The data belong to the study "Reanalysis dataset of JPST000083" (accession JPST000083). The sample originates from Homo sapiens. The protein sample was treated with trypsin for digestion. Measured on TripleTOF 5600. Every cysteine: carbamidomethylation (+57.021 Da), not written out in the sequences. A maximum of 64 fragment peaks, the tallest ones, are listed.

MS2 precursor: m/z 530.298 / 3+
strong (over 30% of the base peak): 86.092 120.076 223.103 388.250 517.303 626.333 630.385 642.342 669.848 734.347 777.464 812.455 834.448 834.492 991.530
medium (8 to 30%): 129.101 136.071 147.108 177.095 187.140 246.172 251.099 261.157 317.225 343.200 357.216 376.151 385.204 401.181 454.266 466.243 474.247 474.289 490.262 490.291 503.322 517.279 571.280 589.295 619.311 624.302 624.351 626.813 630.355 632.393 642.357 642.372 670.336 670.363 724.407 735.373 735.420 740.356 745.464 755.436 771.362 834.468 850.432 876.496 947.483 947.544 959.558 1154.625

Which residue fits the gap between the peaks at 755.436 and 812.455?
The difference is 57.019, which corresponds to glycine (G), residue mass 57.021.

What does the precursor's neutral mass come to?
That works out to 1587.872 Da: (m/z − 1.00728) × 3.

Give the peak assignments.
| m/z | ion |
|---|---|
| 388.250 | y4 |
| 517.303 | y5 |
| 630.385 | y6 |
| 777.464 | y7 |
| 834.468 | y8 |
| 947.544 | y9 |
| 474.289 | y9(2+) |
| 357.216 | b3 |
| 454.266 | b4 |
| 642.342 | b6 |
| 755.436 | b7 |
| 812.455 | b8 |

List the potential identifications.
LKDPSTLGFLEAAVK
Estimated confidence: 0.99

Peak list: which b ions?
b3, b4, b6, b7 and b8.